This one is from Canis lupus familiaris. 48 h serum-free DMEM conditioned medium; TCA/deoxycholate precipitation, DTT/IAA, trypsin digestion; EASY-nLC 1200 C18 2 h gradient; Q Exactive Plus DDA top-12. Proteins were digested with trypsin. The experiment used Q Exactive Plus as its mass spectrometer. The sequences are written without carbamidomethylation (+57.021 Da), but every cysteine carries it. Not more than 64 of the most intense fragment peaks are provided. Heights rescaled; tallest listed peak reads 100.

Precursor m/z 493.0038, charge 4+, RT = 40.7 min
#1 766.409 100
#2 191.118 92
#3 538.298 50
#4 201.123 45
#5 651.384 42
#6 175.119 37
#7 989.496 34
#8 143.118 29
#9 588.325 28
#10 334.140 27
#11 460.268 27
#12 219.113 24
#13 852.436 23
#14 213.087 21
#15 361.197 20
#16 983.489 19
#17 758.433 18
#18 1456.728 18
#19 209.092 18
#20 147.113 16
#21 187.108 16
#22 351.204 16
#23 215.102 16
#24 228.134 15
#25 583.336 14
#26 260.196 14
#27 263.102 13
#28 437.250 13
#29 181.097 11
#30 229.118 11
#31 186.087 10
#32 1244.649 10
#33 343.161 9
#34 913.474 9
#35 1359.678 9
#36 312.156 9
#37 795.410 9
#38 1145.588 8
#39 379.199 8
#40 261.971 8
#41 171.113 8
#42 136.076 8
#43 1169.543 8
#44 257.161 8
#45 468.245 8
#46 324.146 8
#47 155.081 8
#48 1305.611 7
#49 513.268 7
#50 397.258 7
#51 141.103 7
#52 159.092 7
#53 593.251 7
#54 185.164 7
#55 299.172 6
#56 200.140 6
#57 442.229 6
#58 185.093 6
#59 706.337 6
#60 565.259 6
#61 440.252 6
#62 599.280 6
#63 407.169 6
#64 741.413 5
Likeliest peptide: VDINAPDVGVHGPDWHLK
ID confidence: 99%
Modifications: none; Elemental formula: C89H133N25O26; Calculated mass: 1967.9854 Da; Explained intensity: 20%; Bonds covered: 13 of 17; Observed mass: 1967.986 Da; Residues whose order the peaks leave open: V1-D2, I3-N4, G9-V10, P13-D14
Peak labels: 147.113 is y1, 260.196 is y2, 397.258 is y3, 583.336 is y4, 795.410 is y6, 852.436 is y7, 989.496 is y8, 1145.588 is y10, 1244.649 is y11, 1359.678 is y12, 1456.728 is y13, 215.102 is b2, 442.229 is b4, 513.268 is b5, 187.108 is a2, 159.092 is immonium W